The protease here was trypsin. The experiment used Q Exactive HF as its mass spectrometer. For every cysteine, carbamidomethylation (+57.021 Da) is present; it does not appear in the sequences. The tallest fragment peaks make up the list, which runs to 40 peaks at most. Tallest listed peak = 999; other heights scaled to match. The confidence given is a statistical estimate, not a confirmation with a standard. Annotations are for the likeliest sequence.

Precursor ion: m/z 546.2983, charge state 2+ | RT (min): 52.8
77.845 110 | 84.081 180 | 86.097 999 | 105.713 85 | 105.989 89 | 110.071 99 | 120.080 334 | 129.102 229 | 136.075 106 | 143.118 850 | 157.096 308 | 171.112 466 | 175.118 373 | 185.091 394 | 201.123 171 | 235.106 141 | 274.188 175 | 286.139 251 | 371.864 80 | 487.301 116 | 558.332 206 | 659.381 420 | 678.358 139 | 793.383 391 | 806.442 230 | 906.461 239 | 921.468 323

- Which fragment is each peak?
  y1+ 175.118, y4+ 487.301, y5+ 558.332, y6+ 659.381, y7+ 806.442, y8+ 921.468, b2+ 171.112, b3+ 286.139, a2+ 143.118, imm L/I 86.097, imm F 120.080

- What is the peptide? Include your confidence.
  GLDFTAQALR, firm, 99%

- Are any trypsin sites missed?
  None.

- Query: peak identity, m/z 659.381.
  m/z 659.381, ion y6+, the last 6 residues (TAQALR), charge 1+.

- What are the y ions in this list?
  y1, y4, y5, y6, y7 and y8.

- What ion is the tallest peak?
  It is imm L/I at m/z 86.097: the immonium ion of leucine or isoleucine.